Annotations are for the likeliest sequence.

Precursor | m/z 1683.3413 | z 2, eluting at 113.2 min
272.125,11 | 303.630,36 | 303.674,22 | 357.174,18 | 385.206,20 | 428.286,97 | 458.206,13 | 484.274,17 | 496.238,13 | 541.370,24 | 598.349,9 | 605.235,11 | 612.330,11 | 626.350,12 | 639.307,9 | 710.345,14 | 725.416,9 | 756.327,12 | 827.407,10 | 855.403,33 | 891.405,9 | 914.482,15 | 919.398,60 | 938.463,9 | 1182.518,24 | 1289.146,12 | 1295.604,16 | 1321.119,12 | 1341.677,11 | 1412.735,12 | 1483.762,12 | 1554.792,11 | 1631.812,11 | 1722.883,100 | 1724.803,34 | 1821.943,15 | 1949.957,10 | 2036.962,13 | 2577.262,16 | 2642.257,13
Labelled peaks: y4+ 428.286, y5+ +I 541.370, y8+ +EED 914.482, y12+ 1341.677, y13+ +A 1412.735, y14+ +A 1483.762, y15+ +A 1554.792, y17+ +PA 1722.883, y18+ +V 1821.943, b3+ +IQD 357.174, b6+ +VGL 626.350, b7+ +V 725.416, b5-NH3+ 496.238, int DVG 272.125, int DVGL 385.206, int PM[Oxidation]GGV 458.206
ID: IQDVGLVPM[Oxidation]GGVM[Oxidation]SGAVPAAAAQEAVEEDIPIAK, probability 0.90
Modified residues: oxidation on M9 and oxidation on M13; Elemental formula: C145H241N37O50S2; Monoisotopic mass: 3364.6894 Da; Precursor mass error: -6.4 ppm; Intensity explained: 48%; Bonds covered: 12 of 33; Protein match: Large ribosomal subunit protein bL12m (MRPL12, P52815); Location: 92-125; Neutral mass: 3364.668 Da; Order not fixed by the main ion series: I1-D3, V4-L6, P8-A16, P18-A19, Q23-V26, E27-D29, P31-K34

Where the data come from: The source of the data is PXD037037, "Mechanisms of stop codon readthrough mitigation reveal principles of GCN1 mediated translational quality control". Species listed for the study: Caenorhabditis elegans and Homo sapiens. Enzymatic digestion was performed using trypsin. The mass spectrometer used was Q Exactive HF, with HCD as the fragmentation method.